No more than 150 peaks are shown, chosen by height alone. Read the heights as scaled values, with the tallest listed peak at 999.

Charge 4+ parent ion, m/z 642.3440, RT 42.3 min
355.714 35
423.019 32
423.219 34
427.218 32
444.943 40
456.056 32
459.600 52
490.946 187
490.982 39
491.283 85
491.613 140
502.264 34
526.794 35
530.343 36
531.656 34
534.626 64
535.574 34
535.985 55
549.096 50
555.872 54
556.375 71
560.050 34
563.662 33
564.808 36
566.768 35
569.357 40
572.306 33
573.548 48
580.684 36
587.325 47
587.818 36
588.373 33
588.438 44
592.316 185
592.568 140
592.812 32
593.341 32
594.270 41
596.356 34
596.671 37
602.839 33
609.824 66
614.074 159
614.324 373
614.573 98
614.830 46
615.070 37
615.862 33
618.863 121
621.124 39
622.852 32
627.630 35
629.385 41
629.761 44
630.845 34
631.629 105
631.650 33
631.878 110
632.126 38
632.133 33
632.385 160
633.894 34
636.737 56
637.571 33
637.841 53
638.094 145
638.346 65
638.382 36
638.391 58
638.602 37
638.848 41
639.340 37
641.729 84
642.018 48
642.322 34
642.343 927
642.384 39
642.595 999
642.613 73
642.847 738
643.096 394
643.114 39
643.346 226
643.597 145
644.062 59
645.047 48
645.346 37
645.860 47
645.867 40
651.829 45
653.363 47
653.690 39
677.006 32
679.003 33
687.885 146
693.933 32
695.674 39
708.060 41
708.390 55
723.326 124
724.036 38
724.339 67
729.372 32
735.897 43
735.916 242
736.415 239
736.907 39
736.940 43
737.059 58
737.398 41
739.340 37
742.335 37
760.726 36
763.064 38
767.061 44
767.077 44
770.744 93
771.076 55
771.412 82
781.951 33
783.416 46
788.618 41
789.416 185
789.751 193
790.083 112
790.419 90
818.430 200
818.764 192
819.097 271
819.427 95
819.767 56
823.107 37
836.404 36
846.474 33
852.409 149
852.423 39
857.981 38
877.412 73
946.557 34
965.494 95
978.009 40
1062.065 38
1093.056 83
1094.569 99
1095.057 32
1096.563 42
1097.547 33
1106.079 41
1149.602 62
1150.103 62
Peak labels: 355.714 [y7^2]; 618.863 [y12^2]; 735.916 [y14^2 +PH]; 490.946 [y14^3]; 534.626 [y15^3 +M]; 857.981 [y16^2 +L]; 653.363 [y18^3 +KD]; 789.416 [y22^3]; 592.316 [y22^4]; 818.430 [y23^3 +S]; 614.074 [y23^4]; 852.409 [b8]; 965.494 [b9 +L]; 1093.056 [b21^2]; 1149.602 [b22^2 +L]; 637.841 [parent-H2O^4]; 638.094 [parent-NH3^4]; 642.343 [parent^4]; 491.283 [y14^3 13C]; 491.613 [y14^3 13C2]; 592.568 [y22^4 13C]; 614.324 [y23^4 13C]; 614.573 [y23^4 13C2]; 638.346 [parent-NH3^4 13C]; 638.602 [parent-NH3^4 13C2]; 638.848 [parent-NH3^4 13C3]; 642.595 [parent^4 13C]; 642.847 [parent^4 13C2]; 643.096 [parent^4 13C3]; 736.415 [y14^2 13C]; 789.751 [y22^3 13C]; 790.083 [y22^3 13C2]; 790.419 [y22^3 13C3]; 818.764 [y23^3 13C]; 819.097 [y23^3 13C2]; 819.427 [y23^3 13C3]; 1150.103 [b22^2 13C]
Peptide candidates:
1. LSGTSYKDLMPHDLARAALSGLLH [high]
Mods: none
Elemental formula: C113H184N32O34S
Precursor error: +3.7 ppm
Explained intensity: 57%
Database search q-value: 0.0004

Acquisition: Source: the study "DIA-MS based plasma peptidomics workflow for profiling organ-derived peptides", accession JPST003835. Derived from Mus musculus. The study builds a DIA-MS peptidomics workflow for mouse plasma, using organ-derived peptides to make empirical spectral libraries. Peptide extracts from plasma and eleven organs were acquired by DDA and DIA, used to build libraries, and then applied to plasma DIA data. Recorded for this sample: material: liver; extract: endogenous peptide extract. Measurement was carried out with no protease digestion. Instrument for these spectra: timsTOF HT.